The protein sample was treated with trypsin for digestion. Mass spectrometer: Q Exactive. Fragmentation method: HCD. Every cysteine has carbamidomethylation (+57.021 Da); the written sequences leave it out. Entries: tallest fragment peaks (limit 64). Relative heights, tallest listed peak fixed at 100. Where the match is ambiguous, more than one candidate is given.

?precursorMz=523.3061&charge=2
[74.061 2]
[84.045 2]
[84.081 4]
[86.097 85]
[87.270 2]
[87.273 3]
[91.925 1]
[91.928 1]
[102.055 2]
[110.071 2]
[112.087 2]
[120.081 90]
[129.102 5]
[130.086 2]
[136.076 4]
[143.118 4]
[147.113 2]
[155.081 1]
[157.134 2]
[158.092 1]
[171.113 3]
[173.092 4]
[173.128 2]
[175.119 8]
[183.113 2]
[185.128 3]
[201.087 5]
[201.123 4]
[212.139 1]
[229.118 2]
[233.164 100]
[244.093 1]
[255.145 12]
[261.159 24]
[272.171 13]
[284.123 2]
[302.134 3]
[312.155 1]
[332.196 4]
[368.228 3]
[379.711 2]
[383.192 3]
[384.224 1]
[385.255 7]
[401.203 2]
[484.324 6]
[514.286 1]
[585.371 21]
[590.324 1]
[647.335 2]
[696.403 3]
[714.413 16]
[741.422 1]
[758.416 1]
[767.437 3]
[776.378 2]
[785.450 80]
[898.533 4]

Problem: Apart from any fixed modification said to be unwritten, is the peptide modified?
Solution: Negative.

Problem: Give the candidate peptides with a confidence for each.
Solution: FIAETVLPR, probability 99%

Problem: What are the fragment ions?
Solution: {"233.164": "a2", "120.081": "F immonium", "86.097": "L/I immonium", "785.450": "y7", "261.159": "b2", "585.371": "y5", "714.413": "y6", "272.171": "y2", "255.145": "y2-NH3", "175.119": "y1", "385.255": "y3", "484.324": "y4", "201.087": "internal AE", "898.533": "y8", "173.092": "internal AE-CO", "201.123": "internal TV", "332.196": "b3", "302.134": "internal AET", "767.437": "y7-H2O", "696.403": "y6-H2O", "368.228": "y3-NH3", "185.128": "internal IA", "102.055": "E immonium", "157.134": "internal IA-CO", "112.087": "R-NH3 immonium", "401.203": "internal AETV", "284.123": "internal AET-H2O", "183.113": "internal TV-H2O", "173.128": "internal TV-CO", "84.045": "E-H2O immonium", "74.061": "T immonium", "158.092": "y1-NH3", "384.224": "y7-H2O(2+)"}